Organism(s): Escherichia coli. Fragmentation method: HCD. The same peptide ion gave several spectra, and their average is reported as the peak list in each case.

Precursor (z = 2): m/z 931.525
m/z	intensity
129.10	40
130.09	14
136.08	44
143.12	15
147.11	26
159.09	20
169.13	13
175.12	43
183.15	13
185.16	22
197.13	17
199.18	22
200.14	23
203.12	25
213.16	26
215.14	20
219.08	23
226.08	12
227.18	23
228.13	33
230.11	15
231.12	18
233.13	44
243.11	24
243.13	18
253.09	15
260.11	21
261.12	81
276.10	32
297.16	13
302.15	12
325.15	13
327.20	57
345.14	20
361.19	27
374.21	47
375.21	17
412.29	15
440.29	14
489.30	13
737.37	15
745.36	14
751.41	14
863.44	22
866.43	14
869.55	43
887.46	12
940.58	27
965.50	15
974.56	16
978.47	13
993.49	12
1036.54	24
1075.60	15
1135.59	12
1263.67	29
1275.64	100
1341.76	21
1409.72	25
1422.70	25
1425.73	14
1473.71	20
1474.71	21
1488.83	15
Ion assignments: {"147.11": "y1 +K", "489.30": "y5", "869.55": "y9", "940.58": "y10 +A", "1341.76": "y14", "1488.83": "y15 +F", "261.12": "b2 +PY", "374.21": "b3 +L", "993.49": "b9", "129.10": "y1-H2O", "130.09": "y1-NH3", "243.11": "b2-H2O", "233.13": "a2", "965.50": "a9", "230.11": "int AAS", "136.08": "imm(Y)", "375.21": "b3 isotope"}
Candidate: PYLFSNSLAPAIVAASIK 0.90
PTMs: none
Formula: C88H140N20O24
Calculated mass: 1861.0349 Da
Protein: 2-amino-3-ketobutyrate coenzyme A ligase (kbl, P0AB77)
Location: 270-287
Residues the ladder does not order: P1-Y2, S5-L8, P10-V13, A14-I17